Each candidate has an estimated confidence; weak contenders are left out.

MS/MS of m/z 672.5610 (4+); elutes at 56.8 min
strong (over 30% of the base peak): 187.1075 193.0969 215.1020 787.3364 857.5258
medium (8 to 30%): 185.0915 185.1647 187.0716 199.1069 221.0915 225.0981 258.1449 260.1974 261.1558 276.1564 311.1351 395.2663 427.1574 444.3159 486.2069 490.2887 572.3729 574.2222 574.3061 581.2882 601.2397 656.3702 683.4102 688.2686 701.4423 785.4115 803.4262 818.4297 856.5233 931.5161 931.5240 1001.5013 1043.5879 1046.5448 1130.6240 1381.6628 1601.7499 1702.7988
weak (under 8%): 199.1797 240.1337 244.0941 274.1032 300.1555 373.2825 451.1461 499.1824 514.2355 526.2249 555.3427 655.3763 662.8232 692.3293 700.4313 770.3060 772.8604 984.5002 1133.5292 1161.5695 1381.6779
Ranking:
* VSDSHFNPTTGYGYDDLGRDTLEK | 99%
Mods: none
Formula: C116H171N31O43
Calculated monoisotopic mass: 2686.2147 Da
Precursor mass error: +0.1 ppm
Bonds covered: 14 of 23
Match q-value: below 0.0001
Order not shown by the fragments: V1-S2, D3-H5, F6-N7, P8-T9, G18-D20, T21-L22, E23-K24
What each peak is: 187.1075: b_2, 258.1449: y_2-H2O, 276.1564: y_2, 300.1555: int. PTT, 427.1574: int. SDSH, 451.1461: int. GYDD, 486.2069: int. SHFN, 490.2887: y_4, 499.1824: int. YGYD, 526.2249: b_5, 581.2882: y_10(2+), 662.8232: y_11(2+), 770.3060: b_7-NH3, 772.8604: y_13(2+), 787.3364: b_7, 818.4297: y_7, 931.5240: y_8, 1046.5448: y_9, 1161.5695: y_10, 1381.6628: y_12, 1601.7499: y_14, 1702.7988: y_15

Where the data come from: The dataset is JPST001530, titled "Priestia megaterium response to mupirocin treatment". Organism of origin: Priestia megaterium NBRC 15308 = ATCC 14581. The study examines the expression of two isoleucyl-tRNA synthetase genes (ileS1, constitutive; ileS2, stress-induced and conferring mupirocin resistance) in Priestia megaterium. Cells were grown under control conditions and with mupirocin, and their proteomes were analysed. Sample details: strain: NBRC 15308 (ATCC 14581). Digested with trypsin. MS used: Q Exactive.